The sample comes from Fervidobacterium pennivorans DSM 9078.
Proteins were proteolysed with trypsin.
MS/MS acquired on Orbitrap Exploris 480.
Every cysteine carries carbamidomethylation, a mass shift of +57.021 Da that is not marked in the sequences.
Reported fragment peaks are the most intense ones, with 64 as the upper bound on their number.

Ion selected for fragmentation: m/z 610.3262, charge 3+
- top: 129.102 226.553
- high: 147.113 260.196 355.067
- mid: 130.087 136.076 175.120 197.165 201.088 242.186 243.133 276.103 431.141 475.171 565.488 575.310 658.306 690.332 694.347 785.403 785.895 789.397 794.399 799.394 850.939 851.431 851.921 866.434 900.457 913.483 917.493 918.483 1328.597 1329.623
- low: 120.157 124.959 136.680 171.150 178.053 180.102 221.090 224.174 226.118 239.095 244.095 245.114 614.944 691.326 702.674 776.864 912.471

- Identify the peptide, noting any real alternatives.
  1) KIAEENNIKVDAEDIK | 99%

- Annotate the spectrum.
  147.11 is y1; 260.20 is y2; 575.31 is y5; 690.33 is y6; 789.40 is y7; 917.49 is y8; 694.35 is y12^2; 794.40 is y14^2; 850.94 is y15^2; 242.19 is b2; 799.39 is b7; 912.47 is b8; 129.10 is y1-18; 130.09 is y1-17; 900.46 is y8-17; 224.17 is b2-18; 431.14 is int(DAED)

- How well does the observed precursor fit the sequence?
  The theoretical value, m/z 610.3265, yields a relative error of -0.6 ppm.

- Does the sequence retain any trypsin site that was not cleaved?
  Missed after K1 and K9; count 2.

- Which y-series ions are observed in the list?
  y1, y2, y5, y6, y7, y8, y12, y14 and y15.